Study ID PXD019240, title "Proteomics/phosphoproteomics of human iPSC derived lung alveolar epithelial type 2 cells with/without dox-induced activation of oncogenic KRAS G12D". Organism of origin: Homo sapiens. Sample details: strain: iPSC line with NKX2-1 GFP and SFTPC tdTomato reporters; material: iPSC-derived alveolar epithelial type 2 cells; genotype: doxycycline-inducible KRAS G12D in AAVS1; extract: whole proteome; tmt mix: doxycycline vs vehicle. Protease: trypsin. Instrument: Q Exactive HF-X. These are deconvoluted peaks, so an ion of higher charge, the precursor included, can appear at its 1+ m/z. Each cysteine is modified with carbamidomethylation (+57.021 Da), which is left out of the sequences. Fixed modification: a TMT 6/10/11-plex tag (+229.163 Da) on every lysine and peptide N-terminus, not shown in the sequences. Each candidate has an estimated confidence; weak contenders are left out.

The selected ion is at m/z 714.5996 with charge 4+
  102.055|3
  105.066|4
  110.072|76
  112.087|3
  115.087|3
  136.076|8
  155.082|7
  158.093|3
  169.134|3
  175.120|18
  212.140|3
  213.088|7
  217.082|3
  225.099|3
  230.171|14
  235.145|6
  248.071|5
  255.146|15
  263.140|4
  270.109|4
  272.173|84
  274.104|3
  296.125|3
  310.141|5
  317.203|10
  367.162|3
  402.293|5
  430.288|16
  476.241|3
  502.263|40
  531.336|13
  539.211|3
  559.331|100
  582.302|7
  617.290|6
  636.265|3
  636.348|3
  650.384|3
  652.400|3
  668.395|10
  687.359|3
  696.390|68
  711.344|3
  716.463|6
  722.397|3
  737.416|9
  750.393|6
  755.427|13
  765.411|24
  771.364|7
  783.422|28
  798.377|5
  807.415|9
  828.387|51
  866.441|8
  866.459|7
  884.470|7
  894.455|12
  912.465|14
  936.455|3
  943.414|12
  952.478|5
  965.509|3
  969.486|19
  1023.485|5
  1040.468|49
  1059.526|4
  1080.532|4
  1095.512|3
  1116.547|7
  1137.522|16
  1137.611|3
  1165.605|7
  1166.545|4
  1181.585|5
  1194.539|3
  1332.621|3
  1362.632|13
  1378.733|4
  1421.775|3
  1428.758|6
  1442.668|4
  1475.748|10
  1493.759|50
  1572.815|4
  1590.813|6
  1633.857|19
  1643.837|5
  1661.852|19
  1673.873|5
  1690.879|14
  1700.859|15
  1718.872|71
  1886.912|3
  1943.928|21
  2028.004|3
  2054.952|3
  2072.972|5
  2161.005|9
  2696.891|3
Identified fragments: {"Imm-E": 102.06, "Imm-H": 110.07, "Imm-R-NH3": 112.09, "int GP": 155.08, "y1-NH3": 158.09, "y1": 175.12, "int DP": 213.09, "int SE": 217.08, "int HS": 225.10, "cleaved tag": 230.17, "y2-NH3": 255.15, "int PDG": 270.11, "y2": 272.17, "int SEG": 274.10, "int PPD": 310.14, "b1": 317.20, "int GPPD": 367.16, "a2": 402.29, "b2": 430.29, "b7-H2O++": 476.24, "y4": 502.26, "a3": 531.34, "int PDGGPD": 539.21, "b3": 559.33, "y5": 617.29, "a4": 668.40, "b4": 696.39, "a5": 755.43, "b5-H2O": 765.41, "y7": 771.36, "b5": 783.42, "y8": 828.39, "a6": 884.47, "b6-H2O": 894.46, "b6": 912.47, "y9": 943.41, "b7": 969.49, "y10": 1040.47, "y11": 1137.52, "a9": 1137.61, "b9": 1165.61, "y12": 1194.54, "b25-NH3++": 1332.62, "y14": 1362.63, "b11": 1378.73, "b12-H2O": 1475.75, "b12": 1493.76, "b13-H2O": 1572.82, "b13": 1590.81, "a14": 1633.86, "b14-H2O": 1643.84, "b14": 1661.85, "a15": 1690.88, "b15-H2O": 1700.86, "b15": 1718.87, "y19": 1886.91, "y20": 1943.93, "b18": 2028.00, "y21-H2O": 2054.95, "y21": 2072.97}
Match: SLEHSEGPVGRDPAGPPDGGPDTEPR (99%)
Elemental formula: C117[13C]4H188N35[15N]O44; Calculated monoisotopic mass: 2854.3685 Da; Bonds covered: 21 of 25; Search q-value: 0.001; Protein's organism: Homo sapiens; Precursor neutral mass: 2854.369 Da; Stretches of unproven order: P8-V9, G10-R11, G20-P21, T23-E24